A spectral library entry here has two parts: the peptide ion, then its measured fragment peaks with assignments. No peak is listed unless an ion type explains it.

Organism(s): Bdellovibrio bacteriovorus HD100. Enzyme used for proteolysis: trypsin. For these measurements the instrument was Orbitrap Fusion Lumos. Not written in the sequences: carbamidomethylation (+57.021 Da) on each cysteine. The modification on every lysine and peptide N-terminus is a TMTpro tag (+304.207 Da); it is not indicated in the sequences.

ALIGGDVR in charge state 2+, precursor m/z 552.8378
274.187 100 y2
831.488 40 b6
489.335 16 b2
175.119 16 y1
376.251 15 b1
602.418 8 b3
257.160 5 y2-NH3
305.214 3 whole tag
729.423 3 y7
348.257 3 a1
503.256 3 y5
659.441 3 b4
461.340 2 a2
616.342 2 y6
716.461 2 b5
486.230 1 y5-NH3
329.145 1 int GGDV
Posterior probability: 99%

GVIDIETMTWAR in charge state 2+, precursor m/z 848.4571
1007.496 100 y8
689.414 50 b4
765.370 31 y6
461.304 31 b2
362.235 30 b1
1235.605 26 y10
931.540 25 b6
1122.524 19 y9
574.386 17 b3
802.499 15 b5
433.310 15 a2
305.214 15 whole tag
894.412 12 y7
1264.670 11 b9
246.155 10 y2
664.317 10 y5
839.447 9 parent-H2O^2
415.207 8 y3-NH3
1032.591 8 b7
533.278 8 y4
1334.670 7 y11
Posterior probability: 99%

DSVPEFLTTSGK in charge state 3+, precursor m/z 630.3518
606.342 100 b3
832.437 88 b5
508.342 48 y2
595.374 47 y3
979.506 33 b6
120.081 31 imm(F)
696.422 30 y4
797.468 20 y5
227.102 19 int PE
507.274 17 b2
374.170 14 int PEF
578.347 14 a3
451.321 14 y1
305.214 11 whole tag
588.333 9 b3-H2O
420.242 7 b1
951.512 6 a6
344.196 5 int FLT-H2O
1092.587 5 b7
804.442 3 a5
487.253 3 int PEFL
362.208 3 int FLT
703.395 2 b4
203.102 2 int TT
489.263 2 b2-H2O
215.139 2 int LT
678.411 2 y4-H2O
910.557 2 y6
779.456 2 y5-H2O
Posterior probability: 90%

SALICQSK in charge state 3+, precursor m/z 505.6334
576.367 100 b3
463.284 45 b2
538.352 42 y2
689.452 33 b4
451.320 27 y1
392.247 17 b1
666.411 14 y3
649.384 14 y3-NH3
548.373 13 a3
826.443 7 y4
289.097 6 int CQ
305.214 5 whole tag
661.457 5 a4
435.288 4 a2
324.704 4 y3-H2O^2
405.210 3 y4-NH3^2
445.273 3 b2-H2O
849.480 3 b5
648.397 3 y3-H2O
404.718 3 y4-H2O^2
274.122 3 int IC
520.342 2 y2-H2O
809.416 2 y4-NH3
325.198 2 y3-NH3^2
269.680 1 y2^2
821.489 1 a5
246.127 1 int IC-CO
364.253 1 a1
Posterior probability: 99%

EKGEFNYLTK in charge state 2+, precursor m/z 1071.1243
451.319 100 y1
665.448 73 y3
552.365 59 y2
1448.800 57 a7
434.256 55 b1
1476.799 55 b7
866.558 55 b2
845.964 53 b9^2
305.214 46 whole tag
1313.736 45 b6
1199.687 44 b5
1052.620 41 b4
738.900 38 b7^2
854.488 32 y9^2
Posterior probability: 99%

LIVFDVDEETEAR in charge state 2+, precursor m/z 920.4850
418.297 100 b1
734.329 97 y6
948.422 92 y8
1422.675 58 y12
531.380 52 b2
1210.519 43 y10
1309.590 41 y11
892.545 40 b5
305.214 37 whole tag
630.449 36 b3
246.156 32 y2
390.303 28 a1
476.244 22 y4
605.286 21 y5
1106.641 16 b7
777.513 14 b4
1063.447 12 y9
229.128 11 y2-NH3
849.357 10 y7
1235.682 10 b8
259.091 10 int EE
362.168 8 int VFD
Posterior probability: 99%